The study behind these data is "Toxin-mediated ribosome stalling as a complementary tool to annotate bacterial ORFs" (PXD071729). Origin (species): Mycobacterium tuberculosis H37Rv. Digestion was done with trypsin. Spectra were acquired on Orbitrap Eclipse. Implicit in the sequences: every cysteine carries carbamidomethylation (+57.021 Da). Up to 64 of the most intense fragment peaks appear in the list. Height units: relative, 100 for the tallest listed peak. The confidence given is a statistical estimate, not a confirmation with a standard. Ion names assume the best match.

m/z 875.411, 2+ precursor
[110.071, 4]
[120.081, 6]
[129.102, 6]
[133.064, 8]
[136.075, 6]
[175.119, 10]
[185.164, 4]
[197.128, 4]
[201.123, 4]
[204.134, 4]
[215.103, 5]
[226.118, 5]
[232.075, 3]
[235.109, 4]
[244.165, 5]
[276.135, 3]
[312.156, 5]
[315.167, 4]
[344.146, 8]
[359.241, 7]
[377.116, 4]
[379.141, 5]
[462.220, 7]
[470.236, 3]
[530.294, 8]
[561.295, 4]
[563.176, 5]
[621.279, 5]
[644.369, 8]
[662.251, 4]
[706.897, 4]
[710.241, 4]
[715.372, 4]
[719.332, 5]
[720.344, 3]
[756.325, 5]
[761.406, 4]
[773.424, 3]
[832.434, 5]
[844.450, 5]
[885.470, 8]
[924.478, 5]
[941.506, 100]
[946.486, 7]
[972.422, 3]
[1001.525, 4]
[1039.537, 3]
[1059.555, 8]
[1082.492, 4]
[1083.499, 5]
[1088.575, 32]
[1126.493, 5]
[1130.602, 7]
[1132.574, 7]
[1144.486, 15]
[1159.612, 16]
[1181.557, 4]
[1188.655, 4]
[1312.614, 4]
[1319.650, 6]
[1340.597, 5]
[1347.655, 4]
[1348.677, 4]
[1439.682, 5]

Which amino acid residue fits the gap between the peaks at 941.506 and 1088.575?
Delta = 147.069; match: phenylalanine (F) (residue mass 147.068).

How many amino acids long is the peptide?
Residues: 16.

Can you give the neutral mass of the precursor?
(m/z − 1.00728) × 2 = 1748.807 Da.

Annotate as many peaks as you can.
175.119 = y1 +R | 359.241 = y3 +AL | 644.369 = y6 +AVD | 844.450 = y8 +AE | 941.506 = y9 +P | 1088.575 = y10 +F | 1159.612 = y11 +A | 1319.650 = y12 +C | 215.103 = b2 +VD | 662.251 = b6 | 924.478 = y9-NH3 | 232.075 = CA internal | 377.116 = TDC internal | 379.141 = CAF internal | 120.081 = imm F

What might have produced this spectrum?
VDTDCAFPAEAVDALR
Match confidence: very high, 99%

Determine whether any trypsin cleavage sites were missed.
No site was missed.

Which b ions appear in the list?
b2 and b6.

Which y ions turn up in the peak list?
y1, y3, y6, y8, y9, y10, y11 and y12.